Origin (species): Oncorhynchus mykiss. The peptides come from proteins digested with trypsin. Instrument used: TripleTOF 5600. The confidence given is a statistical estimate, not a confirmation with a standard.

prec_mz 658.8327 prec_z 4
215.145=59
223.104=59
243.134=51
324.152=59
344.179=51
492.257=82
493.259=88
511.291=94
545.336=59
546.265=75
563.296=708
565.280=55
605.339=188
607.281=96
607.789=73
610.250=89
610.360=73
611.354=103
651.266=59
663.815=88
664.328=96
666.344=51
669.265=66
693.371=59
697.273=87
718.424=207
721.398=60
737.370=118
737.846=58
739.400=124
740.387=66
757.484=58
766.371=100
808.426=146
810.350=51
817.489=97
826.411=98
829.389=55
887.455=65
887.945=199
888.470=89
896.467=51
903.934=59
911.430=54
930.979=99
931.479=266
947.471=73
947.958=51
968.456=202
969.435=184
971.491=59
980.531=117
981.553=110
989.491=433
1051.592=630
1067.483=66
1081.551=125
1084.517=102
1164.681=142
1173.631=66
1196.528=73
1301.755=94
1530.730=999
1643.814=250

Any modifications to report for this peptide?
No reportable modification.

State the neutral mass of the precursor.
The calculation (m/z − 1.00728) × 4 returns 2631.302 Da.

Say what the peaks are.
243.13 = int. IE, 511.29 = b5, 546.27 = y5-NH3, 563.30 = y5, 607.28 = y10^2, 610.36 = b6, 663.82 = y11^2, 721.40 = b7-H2O, 737.37 = y12^2, 739.40 = b7, 808.43 = b8-H2O, 903.93 = y15^2, 947.47 = y16^2, 971.49 = b9-H2O, 989.49 = b9, 1067.48 = y9-NH3, 1084.52 = y9, 1196.53 = y10-NH3, 1530.73 = y13, 1643.81 = y14

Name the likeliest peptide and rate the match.
DKGPIVESYIGFIESYRDPFGSR
Match confidence: secure
Lower-ranked matches: nothing close

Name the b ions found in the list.
b5, b6, b7 and b9.

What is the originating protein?
Dipeptidyl peptidase 3 (A0A8C7WC43), residues 322 to 344 (not unique: other genes encoding it, 18).